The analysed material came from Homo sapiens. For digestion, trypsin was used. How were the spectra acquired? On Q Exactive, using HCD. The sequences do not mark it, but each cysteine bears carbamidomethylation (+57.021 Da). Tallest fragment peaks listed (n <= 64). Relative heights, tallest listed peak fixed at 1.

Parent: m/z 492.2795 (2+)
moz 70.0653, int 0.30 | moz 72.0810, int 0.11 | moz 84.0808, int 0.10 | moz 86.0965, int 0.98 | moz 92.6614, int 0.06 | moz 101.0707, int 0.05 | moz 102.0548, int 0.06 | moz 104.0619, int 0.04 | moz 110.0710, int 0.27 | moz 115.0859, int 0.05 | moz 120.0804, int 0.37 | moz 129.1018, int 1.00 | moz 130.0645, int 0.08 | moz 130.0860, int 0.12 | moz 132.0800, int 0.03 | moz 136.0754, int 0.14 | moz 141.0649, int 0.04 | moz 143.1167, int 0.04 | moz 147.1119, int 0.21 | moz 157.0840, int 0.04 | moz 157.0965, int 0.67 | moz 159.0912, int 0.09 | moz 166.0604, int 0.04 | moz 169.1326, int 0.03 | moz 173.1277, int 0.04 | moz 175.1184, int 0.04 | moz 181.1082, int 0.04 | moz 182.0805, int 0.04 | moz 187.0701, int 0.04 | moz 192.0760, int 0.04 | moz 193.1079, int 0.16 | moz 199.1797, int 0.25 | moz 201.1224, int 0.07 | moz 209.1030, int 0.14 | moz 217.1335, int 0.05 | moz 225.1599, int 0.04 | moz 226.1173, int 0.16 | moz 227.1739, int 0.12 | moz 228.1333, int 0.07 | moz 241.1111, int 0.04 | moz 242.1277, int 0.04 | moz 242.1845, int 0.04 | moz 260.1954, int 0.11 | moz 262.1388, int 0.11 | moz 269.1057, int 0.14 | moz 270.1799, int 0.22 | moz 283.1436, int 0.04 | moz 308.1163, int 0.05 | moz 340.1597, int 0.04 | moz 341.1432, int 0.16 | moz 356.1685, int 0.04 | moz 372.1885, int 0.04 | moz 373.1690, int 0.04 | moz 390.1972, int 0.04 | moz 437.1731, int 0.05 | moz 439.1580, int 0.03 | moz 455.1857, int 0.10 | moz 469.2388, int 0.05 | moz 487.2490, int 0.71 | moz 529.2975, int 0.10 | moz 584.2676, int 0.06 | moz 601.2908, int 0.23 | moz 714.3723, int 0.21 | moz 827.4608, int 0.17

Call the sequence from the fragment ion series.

The precursor at m/z 492.2795 with charge 2+ has a neutral mass of 982.544 Da.

y-ion series, C-terminus onward, starting at 19.018 (water plus a proton):
y1 147.1119: +128.0941 = K
y2 262.1388: +115.0269 = D
y3 390.1972: +128.0584 = Q
y4 487.2490: +97.0518 = P
y5 601.2908: +114.0418 = N
y6 714.3723: +113.0815 = L/I
y7 827.4608: +113.0885 = L/I
From: last y ion; to: whole peptide (MH+); difference: 156.09 = a gap that fits R, or G + V (order open)

b-ion ladder, read starting at the N-terminus, from a single proton (1.007):
b 157.0965: +156.0892 = a gap that fits R, or G + V (order open)
b 270.1799: +113.0834 = L/I

Combined: (156.0892 Da)LLNPQDK. These steps give only the mass of each gap. L stands for leucine or isoleucine, which have the same mass.

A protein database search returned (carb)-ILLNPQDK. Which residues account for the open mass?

Gap 156.0892 -> (carb)-I (156.090)
The peptide's calculated mass is 982.545 Da.

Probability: 90%
Peak assignments: a1 129.10 | immonium L/I 86.10 | y4 487.25 | b1 157.10 | immonium P 70.07 | LL-CO internal 199.18 | y5 601.29 | b2 270.18 | y6 714.37 | y1 147.11 | y7 827.46 | PQ internal 226.12 | PQD internal 341.14 | LL internal 227.17 | y1-NH3 130.09 | y2 262.14 | immonium K-NH3 84.08 | NPQD internal 455.19 | LN internal 228.13 | y5-NH3 584.27 | y4-H2O 469.24 | immonium Q 101.07 | y3-NH3 373.17 | NPQ internal 340.16 | y3-H2O 372.19 | y3 390.20 | a2 242.18